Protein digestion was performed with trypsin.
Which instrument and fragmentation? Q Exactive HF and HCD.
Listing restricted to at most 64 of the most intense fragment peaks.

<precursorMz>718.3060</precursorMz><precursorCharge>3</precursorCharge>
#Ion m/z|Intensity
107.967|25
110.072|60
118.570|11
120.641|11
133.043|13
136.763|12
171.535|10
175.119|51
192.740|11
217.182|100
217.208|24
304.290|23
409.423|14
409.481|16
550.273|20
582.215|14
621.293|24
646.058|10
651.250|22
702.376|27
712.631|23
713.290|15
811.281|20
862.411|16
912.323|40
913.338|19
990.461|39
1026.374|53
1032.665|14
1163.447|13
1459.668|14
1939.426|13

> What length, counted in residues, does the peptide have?
The peptide has 16 residues.

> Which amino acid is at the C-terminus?
R, that is, arginine.

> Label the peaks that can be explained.
* 175.12 = y1 +R
* 651.25 = y6
* 811.28 = y7 +C[Carbamidomethyl]
* 912.32 = y8 +T
* 1026.37 = y9 +N
* 1163.45 = y10 +H
* 582.22 = y10^2
* 702.38 = b4
* 862.41 = b5 +C[Carbamidomethyl]
* 990.46 = b6 +Q
* 621.29 = b8^2 +HN
* 712.63 = precursor-NH3^3
* 110.07 = imm(H)
* 133.04 = imm(C(cam))

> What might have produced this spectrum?
[TMT6plex]-LQC[Carbamidomethyl]AC[Carbamidomethyl]QHNTC[Carbamidomethyl]GGSC[Carbamidomethyl]DR [very strong]

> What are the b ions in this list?
b4, b5, b6 and b8.

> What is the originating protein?
Laminin subunit alpha-5 (Lama5, F1MAN8), residues 324 to 339.

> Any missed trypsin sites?
None.